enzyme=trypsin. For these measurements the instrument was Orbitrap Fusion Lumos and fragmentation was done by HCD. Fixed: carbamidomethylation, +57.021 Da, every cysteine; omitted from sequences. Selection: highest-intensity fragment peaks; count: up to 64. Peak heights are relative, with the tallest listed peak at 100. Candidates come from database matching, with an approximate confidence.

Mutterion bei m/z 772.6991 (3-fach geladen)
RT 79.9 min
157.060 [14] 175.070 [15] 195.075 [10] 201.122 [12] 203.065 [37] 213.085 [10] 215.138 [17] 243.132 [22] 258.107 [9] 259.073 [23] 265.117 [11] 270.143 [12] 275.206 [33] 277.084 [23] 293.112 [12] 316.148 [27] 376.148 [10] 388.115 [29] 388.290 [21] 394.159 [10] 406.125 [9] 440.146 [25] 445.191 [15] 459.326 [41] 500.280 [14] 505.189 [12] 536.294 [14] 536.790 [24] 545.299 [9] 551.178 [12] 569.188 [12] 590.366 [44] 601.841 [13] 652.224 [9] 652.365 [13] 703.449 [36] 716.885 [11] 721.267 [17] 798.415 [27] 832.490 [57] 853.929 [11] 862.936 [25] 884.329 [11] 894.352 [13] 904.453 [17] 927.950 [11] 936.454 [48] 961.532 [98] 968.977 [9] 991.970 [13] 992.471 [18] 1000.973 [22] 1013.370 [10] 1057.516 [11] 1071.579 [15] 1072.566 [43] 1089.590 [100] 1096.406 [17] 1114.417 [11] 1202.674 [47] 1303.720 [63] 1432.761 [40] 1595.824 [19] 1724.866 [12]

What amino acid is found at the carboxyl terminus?
K, that is, lysine.

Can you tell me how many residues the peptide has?
19 amino acid residues.

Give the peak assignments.
275.21: y2
388.29: y3
459.33: y4
590.37: y5
703.45: y6
832.49: y7
961.53: y8
1089.59: y9
545.30: y9²⁺
1202.67: y10
601.84: y10²⁺
1303.72: y11
652.37: y11²⁺
1432.76: y12
716.89: y12²⁺
1595.82: y13
798.42: y13²⁺
1724.87: y14
862.94: y14²⁺
936.45: y15²⁺
1000.97: y16²⁺
1057.52: y17²⁺
203.07: b2
316.15: b3
445.19: b4
721.27: b6
884.33: b7
1013.37: b8
1114.42: b9
1071.58: y9-H2O
1072.57: y9-NH3
536.29: y9-H2O²⁺
536.79: y9-NH3²⁺
853.93: y14-H2O²⁺
904.45: y15-CH4SO²⁺
927.95: y15-NH3²⁺
968.98: y16-CH4SO²⁺
991.97: y16-H2O²⁺
1096.41: b9-H2O
175.07: a2
215.14: internal TL
243.13: internal LE
258.11: internal QE
259.07: internal EM[+15.9949]-H2O
265.12: internal Q[+0.9840]Y-CO
277.08: internal EM[+15.9949]
293.11: internal Q[+0.9840]Y
376.15: internal YET-H2O
388.12: internal EM[+15.9949]Q[+0.9840]-H2O
394.16: internal YET
406.13: internal EM[+15.9949]Q[+0.9840]
440.15: internal M[+15.9949]Q[+0.9840]Y
569.19: internal EM[+15.9949]Q[+0.9840]Y
992.47: y16-H2O²⁺ iso1

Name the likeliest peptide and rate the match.
SDLEM[+15.9949]Q[+0.9840]YETLQEELMALKK (prob. 99%)